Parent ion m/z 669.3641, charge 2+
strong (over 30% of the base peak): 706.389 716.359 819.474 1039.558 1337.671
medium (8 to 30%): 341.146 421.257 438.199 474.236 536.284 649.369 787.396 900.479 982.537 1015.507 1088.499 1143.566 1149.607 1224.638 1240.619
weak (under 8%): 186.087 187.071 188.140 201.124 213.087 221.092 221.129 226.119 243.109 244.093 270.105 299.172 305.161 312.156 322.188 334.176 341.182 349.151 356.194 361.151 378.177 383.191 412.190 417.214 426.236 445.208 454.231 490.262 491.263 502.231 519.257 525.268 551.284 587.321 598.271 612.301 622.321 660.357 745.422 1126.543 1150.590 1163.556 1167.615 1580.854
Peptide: LGQGYLGIDVFR [confident]
Modified residues: none
Precursor error: -0.2 ppm
Intensity explained: 49%
Bond coverage: 10 of 11
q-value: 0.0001
Matched peaks:
m/z 186.087: internal-GQ
m/z 221.092: internal-GY
m/z 243.109: internal-GQG
m/z 299.172: b3+
m/z 305.161: y2-NH3+
m/z 322.188: y2+
m/z 334.176: internal-GYL
m/z 349.151: internal-QGY
m/z 356.194: b4+
m/z 421.257: y3+
m/z 491.263: a5+
m/z 502.231: b5-NH3+
m/z 519.257: b5+
m/z 536.284: y4+
m/z 649.369: y5+
m/z 660.357: prec-H2O++
m/z 706.389: y6+
m/z 819.474: y7+
m/z 982.537: y8+
m/z 1039.558: y9+
m/z 1149.607: y10-H2O+
m/z 1150.590: y10-NH3+
m/z 1167.615: y10+
m/z 1224.638: y11+

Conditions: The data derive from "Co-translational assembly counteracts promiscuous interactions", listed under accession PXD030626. The analysed material came from Saccharomyces cerevisiae. Strep-Tactin affinity pull-down eluates reduced (TCEP), alkylated (IAA), S-trap tryptic digestion, OASIS desalting; nano-LC C18 (50 cm) 90 min gradient, data-dependent HCD on Orbitrap Fusion Lumos. Recorded for this sample: material: affinity pull-down eluate. Peptides were produced with trypsin as the protease. The mass spectrometer was Orbitrap Fusion Lumos. Note that fragments of known charge are reported as if singly charged.